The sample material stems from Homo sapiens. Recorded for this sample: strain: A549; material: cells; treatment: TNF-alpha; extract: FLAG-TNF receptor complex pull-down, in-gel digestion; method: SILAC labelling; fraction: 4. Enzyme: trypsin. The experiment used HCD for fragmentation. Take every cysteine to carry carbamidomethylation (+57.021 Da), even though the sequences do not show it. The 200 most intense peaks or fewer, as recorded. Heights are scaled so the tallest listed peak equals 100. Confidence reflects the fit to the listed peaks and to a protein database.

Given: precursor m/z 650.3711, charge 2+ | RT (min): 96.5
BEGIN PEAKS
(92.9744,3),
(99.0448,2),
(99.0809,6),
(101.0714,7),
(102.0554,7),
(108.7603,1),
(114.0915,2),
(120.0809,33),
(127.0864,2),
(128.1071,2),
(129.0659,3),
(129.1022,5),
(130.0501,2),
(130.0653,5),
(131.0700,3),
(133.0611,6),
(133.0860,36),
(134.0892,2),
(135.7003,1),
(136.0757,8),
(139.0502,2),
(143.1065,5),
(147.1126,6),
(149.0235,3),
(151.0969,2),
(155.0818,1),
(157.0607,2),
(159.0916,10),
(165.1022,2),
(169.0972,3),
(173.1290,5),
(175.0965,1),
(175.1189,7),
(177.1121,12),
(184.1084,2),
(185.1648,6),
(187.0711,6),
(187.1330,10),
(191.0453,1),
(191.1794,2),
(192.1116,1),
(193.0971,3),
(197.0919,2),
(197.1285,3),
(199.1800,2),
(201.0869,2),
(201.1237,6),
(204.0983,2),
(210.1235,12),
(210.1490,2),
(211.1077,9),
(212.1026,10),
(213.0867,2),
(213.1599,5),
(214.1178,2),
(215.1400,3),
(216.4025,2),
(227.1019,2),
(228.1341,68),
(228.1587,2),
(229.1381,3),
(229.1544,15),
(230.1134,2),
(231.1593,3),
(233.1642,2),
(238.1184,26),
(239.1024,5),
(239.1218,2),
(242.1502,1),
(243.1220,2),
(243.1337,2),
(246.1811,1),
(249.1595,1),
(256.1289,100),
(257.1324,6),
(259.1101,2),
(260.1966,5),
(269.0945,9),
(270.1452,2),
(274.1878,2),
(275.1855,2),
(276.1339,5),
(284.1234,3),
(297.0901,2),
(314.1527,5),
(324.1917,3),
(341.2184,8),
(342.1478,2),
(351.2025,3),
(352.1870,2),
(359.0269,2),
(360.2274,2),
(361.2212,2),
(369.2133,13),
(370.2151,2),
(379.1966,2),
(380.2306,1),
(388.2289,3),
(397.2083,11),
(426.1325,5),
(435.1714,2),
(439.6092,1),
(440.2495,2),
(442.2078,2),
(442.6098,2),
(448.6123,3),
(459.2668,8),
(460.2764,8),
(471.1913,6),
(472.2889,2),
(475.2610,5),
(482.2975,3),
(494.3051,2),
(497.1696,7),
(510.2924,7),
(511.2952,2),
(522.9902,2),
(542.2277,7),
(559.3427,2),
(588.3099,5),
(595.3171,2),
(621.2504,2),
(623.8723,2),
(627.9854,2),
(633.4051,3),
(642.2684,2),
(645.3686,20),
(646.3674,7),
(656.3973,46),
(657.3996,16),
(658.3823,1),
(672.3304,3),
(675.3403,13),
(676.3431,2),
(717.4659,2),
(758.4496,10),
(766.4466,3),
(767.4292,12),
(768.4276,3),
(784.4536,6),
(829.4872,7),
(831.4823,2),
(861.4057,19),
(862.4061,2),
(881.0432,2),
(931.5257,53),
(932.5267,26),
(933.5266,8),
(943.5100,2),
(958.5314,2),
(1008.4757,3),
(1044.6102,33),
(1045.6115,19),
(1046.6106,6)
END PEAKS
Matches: {"[Acetyl]-NVIFQPVAELK": "very high, 99%"}
Mods: acetylation on the N-terminus | Mass error: +3.2 ppm | Bonds covered: 9 of 10 | Protein match: ATP-dependent 6-phosphofructokinase, platelet type (PFKP, Q01813) | Position in protein: 726-736 | Precursor neutral mass: 1298.728 Da
Annotation:
- 147.1126: y(1) +K
- 260.1966: y(2) +L
- 460.2764: y(4) +AE
- 559.3427: y(5) +V
- 656.3973: y(6) +P
- 784.4536: y(7) +Q
- 931.5257: y(8) +F
- 1044.6102: y(9) +I
- 157.0607: b(1) +[Acetyl]-N
- 256.1289: b(2) +V
- 369.2133: b(3) +I
- 129.1022: y(1)-H2O
- 766.4466: y(7)-H2O
- 767.4292: y(7)-NH3
- 238.1184: b(2)-H2O
- 239.1024: b(2)-NH3
- 351.2025: b(3)-H2O
- 352.1870: b(3)-NH3
- 129.0659: a(1)
- 228.1341: a(2)
- 341.2184: a(3)
- 185.1648: int VI-CO
- 197.1285: int PV
- 201.0869: int AE
- 213.1599: int VI
- 215.1400: int EL-CO
- 243.1337: int EL
- 276.1339: int FQ
- 360.2274: int VIF
- 397.2083: int PVAE
- 510.2924: int PVAEL
- 101.0714: immonium Q
- 102.0554: immonium E
- 120.0809: immonium F
- 229.1381: a(2) 13C
- 239.1218: b(2)-H2O 13C
- 257.1324: b(2) 13C
- 370.2151: b(3) 13C
- 511.2952: int PVAEL 13C
- 657.3996: y(6) 13C
- 768.4276: y(7)-NH3 13C
- 932.5267: y(8) 13C
- 933.5266: y(8) 13C2
- 1045.6115: y(9) 13C
- 1046.6106: y(9) 13C2